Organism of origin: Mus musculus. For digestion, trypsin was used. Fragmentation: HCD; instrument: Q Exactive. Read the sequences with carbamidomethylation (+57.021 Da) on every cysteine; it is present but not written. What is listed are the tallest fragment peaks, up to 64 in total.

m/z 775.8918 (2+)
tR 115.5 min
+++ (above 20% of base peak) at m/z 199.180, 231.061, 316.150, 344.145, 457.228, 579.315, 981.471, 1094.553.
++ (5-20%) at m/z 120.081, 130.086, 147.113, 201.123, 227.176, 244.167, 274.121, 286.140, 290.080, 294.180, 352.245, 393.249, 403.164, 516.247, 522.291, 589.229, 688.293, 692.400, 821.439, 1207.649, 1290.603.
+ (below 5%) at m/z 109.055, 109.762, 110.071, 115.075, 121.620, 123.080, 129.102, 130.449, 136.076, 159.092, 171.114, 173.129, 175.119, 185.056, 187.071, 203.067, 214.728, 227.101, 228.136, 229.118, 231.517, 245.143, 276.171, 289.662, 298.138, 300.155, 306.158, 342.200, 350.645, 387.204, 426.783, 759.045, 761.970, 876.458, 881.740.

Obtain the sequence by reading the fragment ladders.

Precursor m/z 775.8918 at 2+ works out to 1549.769 Da neutral mass.

y ions read from the C-terminal end; the starting point is water plus a proton (19.018):
y1 147.113: +128.095 = K
y2 294.180: +147.067 = F
y3 393.249: +99.069 = V
y4 522.291: +129.042 = E
y5 579.315: +57.024 = G
y6 692.400: +113.085 = L/I
y7 821.439: +129.039 = E
y8 981.471: +160.032 = C(+57.02)
y9 1094.553: +113.082 = L/I
y10 1207.649: +113.096 = L/I
Delta (MH+ - last y): 343.13 = a gap that this step does not resolve

b series, reading in from the N-terminus, initial value a proton (1.007):
b2 231.061: +230.054 = maybe D + D
b3 344.145: +113.084 = L/I
b4 457.228: +113.083 = L/I

Reading, N- to C-terminus: {230.054}LLLCELGEVFK (unresolved stretches are given as masses). Read L as L or I.

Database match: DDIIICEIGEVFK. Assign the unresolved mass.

DD accounts for the 230.054 gap (calc. 230.054).
Total: 1549.770 Da calculated, 1549.769 Da from the precursor.

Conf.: 99%
Labelled peaks: 344.145: b3, 1094.553: y9, 981.471: y8, 457.228: b4, 231.061: b2, 579.315: y5, 316.150: a3, 199.180: II-CO internal, 1207.649: y10, 692.400: y6, 294.180: y2, 821.439: y7, 147.113: y1, 403.164: ICE internal, 393.249: y3, 120.081: imm. F, 227.176: II internal, 522.291: y4, 130.086: y1-NH3, 516.247: IICE internal, 290.080: CE internal, 274.121: IC internal, 286.140: GEV internal, 201.123: DI-CO internal, 129.102: y1-H2O, 300.155: EIG internal, 187.071: GE internal, 203.067: a2, 229.118: DI internal, 387.204: IIC internal, 342.200: DII internal, 276.171: y2-H2O, 171.114: IG internal